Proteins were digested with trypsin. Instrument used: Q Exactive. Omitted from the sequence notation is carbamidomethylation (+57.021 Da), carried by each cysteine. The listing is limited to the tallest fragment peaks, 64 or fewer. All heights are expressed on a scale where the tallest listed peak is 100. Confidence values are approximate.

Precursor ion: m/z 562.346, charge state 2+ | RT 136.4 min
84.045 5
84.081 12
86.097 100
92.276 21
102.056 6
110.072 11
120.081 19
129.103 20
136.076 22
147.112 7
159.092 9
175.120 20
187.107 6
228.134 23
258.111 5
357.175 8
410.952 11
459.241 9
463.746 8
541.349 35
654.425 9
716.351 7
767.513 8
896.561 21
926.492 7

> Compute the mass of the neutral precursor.
1122.677 Da, from (m/z − 1.00728) × 2.

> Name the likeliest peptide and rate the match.
1. VQELLGVPIR	very high

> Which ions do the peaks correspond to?
imm(E-H2O) 84.045
imm(L/I) 86.097
imm(E) 102.056
y1+ 175.120
b2+ 228.134
internal QE 258.111
b3+ 357.175
y5+ 541.349
y6+ 654.425
y7+ 767.513
y8+ 896.561

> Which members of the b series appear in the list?
b2 and b3.

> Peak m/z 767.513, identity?
The m/z 767.513 peak is y7+, meaning the last 7 residues (LLGVPIR), charge 1+.

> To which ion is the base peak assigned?
m/z 86.097 represents imm(L/I), namely the immonium ion of leucine or isoleucine.